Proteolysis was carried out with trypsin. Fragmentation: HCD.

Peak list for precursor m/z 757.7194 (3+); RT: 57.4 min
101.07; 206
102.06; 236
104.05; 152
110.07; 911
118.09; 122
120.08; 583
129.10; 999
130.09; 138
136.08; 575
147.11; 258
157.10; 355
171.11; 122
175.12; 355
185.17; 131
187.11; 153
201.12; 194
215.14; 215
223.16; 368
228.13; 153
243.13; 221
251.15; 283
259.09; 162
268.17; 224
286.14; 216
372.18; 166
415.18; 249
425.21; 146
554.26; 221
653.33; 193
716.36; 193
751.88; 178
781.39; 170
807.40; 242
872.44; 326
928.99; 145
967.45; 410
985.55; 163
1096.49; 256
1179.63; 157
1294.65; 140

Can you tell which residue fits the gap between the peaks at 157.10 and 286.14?
A gap of 129.04 fits glutamate (E), residue mass 129.04.

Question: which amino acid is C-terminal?
Arginine (R).

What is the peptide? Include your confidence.
[Carbamyl]-LEEIIQAHDGHNLNVQLER
How sure: 85%
Alternatives: none found

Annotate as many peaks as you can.
imm. Q (101.07), imm. E (102.06), imm. H (110.07), a(1) (129.10), b(1) (157.10), y(1) (175.12), internal EI-CO (215.14), internal NL (228.13), internal EI (243.13), internal EE (259.09), b(2) (286.14), internal EEI (372.18), b(3) (415.18), y(12) 2+ (716.36), y(13) 2+ (751.88), y(14)-NH3 2+ (807.40), y(16) 2+ (928.99), y(8) (985.55), y(10) (1179.63), y(11) (1294.65)

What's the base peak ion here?
The signal at m/z 129.10 is annotated a(1): the first residue (L), charge 1+, minus CO.